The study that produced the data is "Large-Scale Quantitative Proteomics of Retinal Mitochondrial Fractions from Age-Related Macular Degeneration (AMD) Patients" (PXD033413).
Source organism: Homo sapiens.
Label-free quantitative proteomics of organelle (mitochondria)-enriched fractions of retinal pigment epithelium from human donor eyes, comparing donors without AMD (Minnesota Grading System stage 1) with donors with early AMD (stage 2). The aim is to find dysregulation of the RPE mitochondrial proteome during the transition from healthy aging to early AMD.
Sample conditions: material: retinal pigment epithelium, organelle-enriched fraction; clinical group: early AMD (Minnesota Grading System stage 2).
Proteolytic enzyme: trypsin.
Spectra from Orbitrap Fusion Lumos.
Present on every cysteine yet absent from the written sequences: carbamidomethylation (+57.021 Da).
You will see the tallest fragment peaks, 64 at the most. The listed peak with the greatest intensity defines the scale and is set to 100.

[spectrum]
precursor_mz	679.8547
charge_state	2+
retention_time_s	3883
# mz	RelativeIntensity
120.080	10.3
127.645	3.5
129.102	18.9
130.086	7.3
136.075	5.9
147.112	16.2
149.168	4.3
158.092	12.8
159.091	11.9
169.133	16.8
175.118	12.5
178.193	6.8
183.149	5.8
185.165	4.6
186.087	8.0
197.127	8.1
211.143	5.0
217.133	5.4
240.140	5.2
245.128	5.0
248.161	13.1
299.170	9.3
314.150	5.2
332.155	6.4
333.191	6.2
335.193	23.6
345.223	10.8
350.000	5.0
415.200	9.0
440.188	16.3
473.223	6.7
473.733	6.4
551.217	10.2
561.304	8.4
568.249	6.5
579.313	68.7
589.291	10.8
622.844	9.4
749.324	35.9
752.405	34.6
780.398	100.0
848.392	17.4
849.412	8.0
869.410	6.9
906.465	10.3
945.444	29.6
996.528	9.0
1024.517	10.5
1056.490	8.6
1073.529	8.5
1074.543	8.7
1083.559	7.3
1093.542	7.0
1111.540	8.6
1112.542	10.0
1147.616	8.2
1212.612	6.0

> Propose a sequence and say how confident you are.
(-17.03)-QRGDQLVPFSTK
Estimated confidence: secure, 99%

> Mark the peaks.
m/z 120.08: Imm-F
m/z 129.10: y1-18
m/z 130.09: y1-17
m/z 147.11: y1
m/z 169.13: int(VP-28)
m/z 197.13: int(VP)
m/z 217.13: int(PF-28)
m/z 245.13: int(PF)
m/z 248.16: y2
m/z 335.19: y3
m/z 440.19: b4
m/z 551.22: b5-17
m/z 561.30: y5-18
m/z 568.25: b5
m/z 579.31: y5
m/z 752.41: a7
m/z 780.40: b7
m/z 996.53: a9
m/z 1024.52: b9
m/z 1074.54: y10-17
m/z 1083.56: a10
m/z 1093.54: b10-18
m/z 1111.54: b10
m/z 1112.54: b10 iso1
m/z 1212.61: b11

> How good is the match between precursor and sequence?
Error -3.1 ppm vs. calculated m/z 679.8568.

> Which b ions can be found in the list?
b4, b5, b7, b9, b10 and b11.

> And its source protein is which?
Transmembrane protein 43 (TMEM43, Q9BTV4), residues 267 to 278.